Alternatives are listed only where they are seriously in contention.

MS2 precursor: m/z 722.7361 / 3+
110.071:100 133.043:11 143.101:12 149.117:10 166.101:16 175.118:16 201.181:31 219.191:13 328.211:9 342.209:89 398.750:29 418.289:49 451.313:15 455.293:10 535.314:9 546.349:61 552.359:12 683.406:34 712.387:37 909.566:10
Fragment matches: 110.071 -> imm(H), 133.043 -> imm(C(cam)), 342.209 -> b(3)++, 398.750 -> b(4)++, 418.289 -> b(1)+, 451.313 -> y(1)+, 455.293 -> b(5)++, 535.314 -> b(6)++, 546.349 -> b(2)+, 552.359 -> y(2)+, 683.406 -> b(3)+, 712.387 -> y(3)+, 909.566 -> b(5)+
Rank 1: (+304.21)-IQHILC(+57.02)TGNLC(+57.02)TK(+304.21), probability 99%
Modified residues: an iTRAQ 8-plex tag on the N-terminus, carbamidomethylation on C6, carbamidomethylation on C11 and an iTRAQ 8-plex tag on K13 | Formula: C79[13C]14H160N26[15N]2O26S2 | Precursor mass error: -2.1 ppm | Cleavages seen: 9 of 12

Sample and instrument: Cleaved with trypsin. Spectra from Q Exactive.